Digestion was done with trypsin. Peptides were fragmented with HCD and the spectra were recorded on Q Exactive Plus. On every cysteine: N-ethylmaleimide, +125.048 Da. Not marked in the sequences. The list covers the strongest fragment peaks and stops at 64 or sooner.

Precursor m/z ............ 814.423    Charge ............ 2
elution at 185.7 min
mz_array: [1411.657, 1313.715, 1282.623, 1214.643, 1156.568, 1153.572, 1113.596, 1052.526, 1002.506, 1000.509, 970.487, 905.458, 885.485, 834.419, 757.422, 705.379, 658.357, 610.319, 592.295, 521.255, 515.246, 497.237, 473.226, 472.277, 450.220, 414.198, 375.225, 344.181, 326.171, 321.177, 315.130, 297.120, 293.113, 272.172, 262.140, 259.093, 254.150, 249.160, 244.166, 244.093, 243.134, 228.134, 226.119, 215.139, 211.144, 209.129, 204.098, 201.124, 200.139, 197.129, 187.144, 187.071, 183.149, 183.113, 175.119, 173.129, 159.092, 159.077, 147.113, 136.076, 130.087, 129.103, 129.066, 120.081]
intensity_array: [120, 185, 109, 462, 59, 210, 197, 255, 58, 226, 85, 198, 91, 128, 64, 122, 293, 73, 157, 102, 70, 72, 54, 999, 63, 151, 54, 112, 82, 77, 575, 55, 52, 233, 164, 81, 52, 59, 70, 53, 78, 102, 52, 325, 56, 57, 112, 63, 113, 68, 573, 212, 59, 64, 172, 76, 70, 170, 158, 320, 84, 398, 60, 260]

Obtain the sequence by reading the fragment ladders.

For the precursor at m/z 814.423 in charge state 2+, the neutral mass is 1626.831 Da.

y ions: C-terminus first, starting mass water plus a proton (19.018):
y1 147.113: +128.095 = K
y2 262.140: +115.027 = D
y3 375.225: +113.085 = L/I
y4 472.277: +97.052 = P
y5 658.357: +186.080 = W
y6 757.422: +99.065 = V
y7 885.485: +128.063 = Q
y8 1000.509: +115.024 = D
y9 1113.596: +113.087 = L/I
y10 1214.643: +101.047 = T
y11 1313.715: +99.072 = V
The whole peptide (MH+) lies 314.12 above the last y ion, matching a gap that fits Q + W (order open)

Beginning at a proton (1.007), read the b ions from the N-terminus:
b ion 187.071: +186.064 = a gap that fits W, or A + D, or E + G (order open)
b ion 315.130: +128.059 = Q
b ion 414.198: +99.068 = V
b ion 515.246: +101.048 = T
b ion 970.487: +455.241 = a gap that this step does not resolve
b ion 1156.568: +186.081 = W

These singly charged ions give only part of the sequence: {186.064}QVTLDQVWPLDK. Each L may be isoleucine.

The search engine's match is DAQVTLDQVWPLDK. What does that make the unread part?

DA weighs 186.064, for the gap of 186.064.
Its calculated mass is 1626.825 Da, and the precursor gives 1626.831.

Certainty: confident, 99%
Assigned peaks: y1-H2O+ (129.103) | y1-NH3+ (130.087) | y1+ (147.113) | a2+ (159.077) | imm(W) (159.092) | int VT-CO (173.129) | int VT-H2O (183.113) | int PL-CO (183.149) | b2+ (187.071) | int TL-CO (187.144) | int TL-H2O (197.129) | int QV-CO (200.139) | int VT (201.124) | int PL (211.144) | int TL (215.139) | int QV (228.134) | int DQ (244.093) | y2+ (262.140) | b3-H2O+ (297.120) | b3+ (315.130) | int PLD (326.171) | y3+ (375.225) | b4+ (414.198) | y4+ (472.277) | b5-H2O+ (497.237) | b5+ (515.246) | b6-H2O+ (610.319) | y5+ (658.357) | y6+ (757.422) | y7+ (885.485) | b9+ (970.487) | y8+ (1000.509) | y9+ (1113.596) | b10+ (1156.568) | y10+ (1214.643) | y11+ (1313.715)